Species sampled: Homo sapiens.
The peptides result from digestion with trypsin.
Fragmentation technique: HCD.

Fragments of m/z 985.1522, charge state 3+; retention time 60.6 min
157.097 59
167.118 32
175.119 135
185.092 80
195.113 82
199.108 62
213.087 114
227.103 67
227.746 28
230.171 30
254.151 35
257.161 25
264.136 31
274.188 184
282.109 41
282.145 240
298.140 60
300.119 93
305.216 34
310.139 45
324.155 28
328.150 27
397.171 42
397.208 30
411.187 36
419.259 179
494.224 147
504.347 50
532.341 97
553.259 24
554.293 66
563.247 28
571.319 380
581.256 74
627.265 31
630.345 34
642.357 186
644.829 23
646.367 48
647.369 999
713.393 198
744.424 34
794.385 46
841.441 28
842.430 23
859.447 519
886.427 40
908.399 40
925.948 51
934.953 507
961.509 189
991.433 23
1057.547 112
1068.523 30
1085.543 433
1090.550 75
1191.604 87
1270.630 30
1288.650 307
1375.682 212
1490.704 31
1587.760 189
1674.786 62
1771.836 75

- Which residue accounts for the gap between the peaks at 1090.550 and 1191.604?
  Measured gap 101.054 versus residue mass 101.048: a match to threonine (T).

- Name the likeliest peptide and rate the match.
  [TMTpro]-NLDPDPEPPSPDSPTETFAAPAEVR - 0.99

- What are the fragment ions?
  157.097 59 int. PS-CO
167.118 32 int. PP-CO
175.119 135 y1
185.092 80 int. PS
195.113 82 int. PP
199.108 62 int. PT
213.087 114 int. DP
227.103 67 int. PE
227.746 28 ?
230.171 30 ?
254.151 35 ?
257.161 25 y2-NH3
264.136 31 int. PPS-H2O
274.188 184 y2
282.109 41 int. SPD-H2O
282.145 240 int. PPS
298.140 60 int. PAE
300.119 93 int. SPD
305.216 34 intact tag
310.139 45 int. PDP
324.155 28 int. PEP
328.150 27 int. PTE
397.171 42 int. PSPD
397.208 30 int. PAEV
411.187 36 int. EPPS
419.259 179 b1
494.224 147 int. PPSPD
504.347 50 a2
532.341 97 b2
553.259 24 ?
554.293 66 y5-NH3
563.247 28 ?
571.319 380 y5
581.256 74 int. PPSPDS
627.265 31 int. PDSPTE
630.345 34 b3-NH3
642.357 186 y6
644.829 23 y12²⁺
646.367 48 ?
647.369 999 b3
713.393 198 y7
744.424 34 b4
794.385 46 y15²⁺
841.441 28 b5-H2O
842.430 23 ?
859.447 519 b5
886.427 40 y17²⁺
908.399 40 ?
925.948 51 y18-H2O²⁺
934.953 507 y18²⁺
961.509 189 y9
991.433 23 ?
1057.547 112 a7
1068.523 30 b7-NH3
1085.543 433 b7
1090.550 75 y10
1191.604 87 y11
1270.630 30 y12-H2O
1288.650 307 y12
1375.682 212 y13
1490.704 31 y14
1587.760 189 y15
1674.786 62 y16
1771.836 75 y17

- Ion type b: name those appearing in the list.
  b1, b2, b3, b4, b5 and b7.

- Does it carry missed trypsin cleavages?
  None.

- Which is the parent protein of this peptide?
  Spindlin interactor and repressor of chromatin-binding protein (SPINDOC, Q9BUA3), residues 239 to 263.

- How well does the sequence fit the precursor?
  The calculated value is m/z 985.1511, and the resulting error is +1.2 ppm.